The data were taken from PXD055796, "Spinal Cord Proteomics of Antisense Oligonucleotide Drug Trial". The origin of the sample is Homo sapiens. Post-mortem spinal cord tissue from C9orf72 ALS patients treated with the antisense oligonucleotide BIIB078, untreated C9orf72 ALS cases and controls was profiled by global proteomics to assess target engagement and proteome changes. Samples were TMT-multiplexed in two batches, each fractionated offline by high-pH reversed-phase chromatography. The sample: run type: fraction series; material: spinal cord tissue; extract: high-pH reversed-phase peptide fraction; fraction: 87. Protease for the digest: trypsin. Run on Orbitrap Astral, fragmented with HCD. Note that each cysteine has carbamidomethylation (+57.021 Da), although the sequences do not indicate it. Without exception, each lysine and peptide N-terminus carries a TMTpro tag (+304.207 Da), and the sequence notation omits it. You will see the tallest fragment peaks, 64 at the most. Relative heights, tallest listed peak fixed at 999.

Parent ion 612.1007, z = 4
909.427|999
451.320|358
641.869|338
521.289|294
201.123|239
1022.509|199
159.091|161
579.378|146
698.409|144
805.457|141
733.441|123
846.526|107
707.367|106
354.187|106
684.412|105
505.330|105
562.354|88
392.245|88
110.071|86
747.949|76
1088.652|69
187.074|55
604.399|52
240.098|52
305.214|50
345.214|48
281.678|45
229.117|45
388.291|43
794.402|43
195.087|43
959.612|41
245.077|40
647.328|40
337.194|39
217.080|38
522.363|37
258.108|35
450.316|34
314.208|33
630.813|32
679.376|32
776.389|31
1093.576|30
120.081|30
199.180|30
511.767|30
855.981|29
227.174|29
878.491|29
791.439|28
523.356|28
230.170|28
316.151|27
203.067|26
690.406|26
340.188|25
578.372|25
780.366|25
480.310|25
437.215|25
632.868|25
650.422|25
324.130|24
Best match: SLVEIIEHGLVDEQQK
P(correct): 0.99
Mods: only the fixed ones | Theoretical neutral mass: 2444.3772 Da | Precursor error: -1.4 ppm | Matched intensity: 40% | Bonds covered: 13 of 15 | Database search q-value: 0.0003
Matched peaks:
909.427|999 = n/a
451.320|358 = y1+
641.869|338 = b9++
521.289|294 = n/a
201.123|239 = n/a
1022.509|199 = n/a
159.091|161 = n/a
579.378|146 = y2+
698.409|144 = b10++
805.457|141 = b12++
733.441|123 = b4+
846.526|107 = b5+
707.367|106 = n/a
354.187|106 = n/a
684.412|105 = n/a
505.330|105 = b2+
562.354|88 = y2-NH3+
392.245|88 = b1+
110.071|86 = immonium H
747.949|76 = b11++
1088.652|69 = b7+
187.074|55 = n/a
604.399|52 = b3+
240.098|52 = n/a
305.214|50 = tag ion
345.214|48 = n/a
281.678|45 = y2-NH3++
229.117|45 = n/a
388.291|43 = n/a
794.402|43 = n/a
195.087|43 = n/a
959.612|41 = b6+
245.077|40 = n/a
647.328|40 = n/a
337.194|39 = n/a
217.080|38 = n/a
522.363|37 = n/a
258.108|35 = n/a
450.316|34 = n/a
314.208|33 = n/a
630.813|32 = n/a
679.376|32 = y9++
776.389|31 = n/a
1093.576|30 = n/a
120.081|30 = n/a
199.180|30 = n/a
511.767|30 = n/a
855.981|29 = n/a
227.174|29 = n/a
878.491|29 = n/a
791.439|28 = y11-H2O++
523.356|28 = n/a
230.170|28 = n/a
316.151|27 = n/a
203.067|26 = n/a
690.406|26 = y3-NH3+
340.188|25 = n/a
578.372|25 = n/a
780.366|25 = n/a
480.310|25 = n/a
437.215|25 = int IEHG
632.868|25 = b9-H2O++
650.422|25 = n/a
324.130|24 = int EHG